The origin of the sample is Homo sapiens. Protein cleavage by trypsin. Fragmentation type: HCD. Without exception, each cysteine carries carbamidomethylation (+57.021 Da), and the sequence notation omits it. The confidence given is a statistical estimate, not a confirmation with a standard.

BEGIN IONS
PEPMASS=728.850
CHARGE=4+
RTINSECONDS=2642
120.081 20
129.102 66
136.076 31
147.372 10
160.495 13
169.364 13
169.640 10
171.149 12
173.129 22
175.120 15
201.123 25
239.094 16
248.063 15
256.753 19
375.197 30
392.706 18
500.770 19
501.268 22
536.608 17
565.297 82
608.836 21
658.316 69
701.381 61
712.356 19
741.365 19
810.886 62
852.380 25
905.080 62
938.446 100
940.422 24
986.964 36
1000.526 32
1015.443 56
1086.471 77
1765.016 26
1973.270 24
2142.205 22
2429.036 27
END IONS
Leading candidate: LSLEGDHSTPPSAYGSVKAYTNFDAER - fairly high, 90%
PTMs: none; Formula: C127H190N34O45; Calculated mass: 2911.3624 Da; Explained intensity: 48%; Order not shown by the fragments: L1-S2, L3-T9, P11-A13, Y14-K18, T21-D24, A25-E26
Fragment ions: 938.446 (y17^2), 1086.471 (y9), 658.316 (y18^3), 810.886 (y14^2), 1015.443 (y8), 986.964 (y18^2), 136.076 (immonium Y), 375.197 (y3), 201.123 (b2), 852.380 (y7), 940.422 (b9), 173.129 (a2), 120.081 (immonium F), 175.120 (y1)